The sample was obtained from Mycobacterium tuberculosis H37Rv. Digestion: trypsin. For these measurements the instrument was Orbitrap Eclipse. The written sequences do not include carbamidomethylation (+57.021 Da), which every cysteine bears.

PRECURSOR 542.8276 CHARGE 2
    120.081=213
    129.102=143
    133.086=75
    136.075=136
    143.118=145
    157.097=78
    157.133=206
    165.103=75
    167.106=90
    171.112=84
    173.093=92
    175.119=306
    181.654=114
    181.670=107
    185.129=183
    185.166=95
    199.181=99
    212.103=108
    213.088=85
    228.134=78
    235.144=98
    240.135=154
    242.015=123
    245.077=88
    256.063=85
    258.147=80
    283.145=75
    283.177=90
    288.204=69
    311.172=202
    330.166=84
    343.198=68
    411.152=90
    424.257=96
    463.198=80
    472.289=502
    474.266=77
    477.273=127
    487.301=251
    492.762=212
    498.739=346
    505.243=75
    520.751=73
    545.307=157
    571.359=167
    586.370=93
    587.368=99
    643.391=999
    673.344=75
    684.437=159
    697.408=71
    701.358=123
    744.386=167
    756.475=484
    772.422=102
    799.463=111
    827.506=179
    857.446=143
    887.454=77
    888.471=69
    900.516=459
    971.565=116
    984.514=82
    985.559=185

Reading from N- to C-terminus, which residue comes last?
Arginine, R.

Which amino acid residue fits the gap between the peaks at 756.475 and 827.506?
The observed gap, 71.031, agrees with the residue mass of alanine (A), 71.037.

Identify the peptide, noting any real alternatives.
- VGTALGVALQR (0.99)

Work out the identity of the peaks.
[(643.391, "y6"), (756.475, "y7"), (175.119, "y1"), (487.301, "y4"), (311.172, "b4-H2O"), (827.506, "y8"), (240.135, "b3-H2O"), (129.102, "a2"), (424.257, "b5-H2O"), (586.370, "y5"), (258.147, "b3"), (228.134, "internal GVA"), (157.097, "b2"), (343.198, "internal GTAL")]
Likely co-fragmented peptide: IATDLVPVTR, 2+, precursor 542.82. Ions: b2 185.129, y4 472.289, y5 571.359, y6 684.437, y8 900.516